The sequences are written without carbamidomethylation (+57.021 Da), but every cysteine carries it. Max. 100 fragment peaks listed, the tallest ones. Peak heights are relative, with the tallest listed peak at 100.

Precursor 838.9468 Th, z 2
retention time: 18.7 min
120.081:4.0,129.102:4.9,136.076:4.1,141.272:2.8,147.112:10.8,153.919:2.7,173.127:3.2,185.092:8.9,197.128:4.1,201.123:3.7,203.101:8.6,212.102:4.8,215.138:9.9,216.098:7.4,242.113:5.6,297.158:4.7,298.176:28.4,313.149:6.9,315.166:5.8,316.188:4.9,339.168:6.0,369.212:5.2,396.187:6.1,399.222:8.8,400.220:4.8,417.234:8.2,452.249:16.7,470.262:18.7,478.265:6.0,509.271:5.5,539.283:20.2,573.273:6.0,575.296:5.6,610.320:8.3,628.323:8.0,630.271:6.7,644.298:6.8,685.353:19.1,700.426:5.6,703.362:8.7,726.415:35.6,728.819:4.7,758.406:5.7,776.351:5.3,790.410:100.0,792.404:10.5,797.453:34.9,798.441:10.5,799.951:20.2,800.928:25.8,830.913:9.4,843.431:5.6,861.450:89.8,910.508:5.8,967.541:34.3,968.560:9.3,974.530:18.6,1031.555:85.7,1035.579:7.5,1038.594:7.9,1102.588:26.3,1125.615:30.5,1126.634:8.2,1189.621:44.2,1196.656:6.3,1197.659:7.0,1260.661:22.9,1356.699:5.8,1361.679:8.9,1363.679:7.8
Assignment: TTLTASAGIAPNTM[+15.9949]LAK - 99%
Modified residues: oxidation on M14
Calculated monoisotopic mass: 1675.8815 Da
Error: -1.4 ppm
Matched intensity: 70%
Backbone bonds with an ion: 11 of 16
Protein match: DNA polymerase kappa (POLK, Q9UBT6)
Organism: Homo sapiens
Neutral mass: 1675.879 Da
Peak identities: 129.102 is y1-H2O, 147.112 is y1, 185.092 is b2-H2O, 197.128 is internal-TL-H2O, 201.123 is y2-NH3, 203.101 is b2, 212.102 is internal-PN, 215.138 is internal-TL, 216.098 is internal-NT, 298.176 is b3-H2O, 313.149 is internal-PNT, 316.188 is b3, 399.222 is b4-H2O, 417.234 is b4, 470.262 is b5-H2O, 478.265 is y4, 575.296 is b6, 628.323 is b7-H2O, 685.353 is b8-H2O, 703.362 is b8, 726.415 is y7-CH4SO, 790.410 is y7, 797.453 is y8-CH4SO, 798.441 is b9-H2O, 843.431 is y8-H2O, 861.450 is y8, 974.530 is y9, 1031.555 is y10, 1038.594 is y11-CH4SO, 1102.588 is y11, 1125.615 is y12-CH4SO, 1189.621 is y12, 1196.656 is y13-CH4SO, 1197.659 is y13-CH4SO isotope, 1260.661 is y13

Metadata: In terms of species, the sample is from Homo sapiens. The proteins had been digested by trypsin. These are HCD spectra.